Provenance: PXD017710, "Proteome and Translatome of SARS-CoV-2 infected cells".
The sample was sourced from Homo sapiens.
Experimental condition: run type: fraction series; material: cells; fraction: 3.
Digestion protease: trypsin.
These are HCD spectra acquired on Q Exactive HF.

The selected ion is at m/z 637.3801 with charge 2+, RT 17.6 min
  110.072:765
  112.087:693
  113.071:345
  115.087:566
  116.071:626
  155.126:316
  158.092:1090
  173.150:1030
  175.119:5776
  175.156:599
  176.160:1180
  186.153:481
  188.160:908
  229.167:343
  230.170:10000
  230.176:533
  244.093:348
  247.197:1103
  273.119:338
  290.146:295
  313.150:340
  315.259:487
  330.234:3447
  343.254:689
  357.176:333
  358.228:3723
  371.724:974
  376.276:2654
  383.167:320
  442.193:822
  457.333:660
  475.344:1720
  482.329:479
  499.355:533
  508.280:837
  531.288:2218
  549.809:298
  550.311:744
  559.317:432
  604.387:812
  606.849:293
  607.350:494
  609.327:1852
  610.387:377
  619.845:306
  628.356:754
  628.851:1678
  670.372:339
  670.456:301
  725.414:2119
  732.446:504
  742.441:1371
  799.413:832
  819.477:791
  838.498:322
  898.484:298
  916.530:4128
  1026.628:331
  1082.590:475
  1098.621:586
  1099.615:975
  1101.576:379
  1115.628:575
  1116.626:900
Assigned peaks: 230.17 whole tag, 313.15 int(PSQ), 330.23 a1+, 357.18 int(QEV), 358.23 b1+, 376.28 y1+, 442.19 int(PSQE), 457.33 y2-H2O+, 475.34 y2+, 604.39 y3+, 670.37 b4+, 732.45 y4+, 799.41 b5+, 819.48 y5+, 898.48 b6+, 916.53 y6+
Best candidate: [+229.1629]-QPSQEVK[+229.1629] (prob. 99%)
Modifications: a TMT 6/10/11-plex tag on the N-terminus and a TMT 6/10/11-plex tag on K7; Elemental formula: C50[13C]8H98N12[15N]2O17; Calculated mass: 1272.7443 Da; Precursor mass error: +1.0 ppm; Bond coverage: 6 of 6; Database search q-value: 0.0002; Protein's organism: Homo sapiens; Residues whose order the peaks leave open: none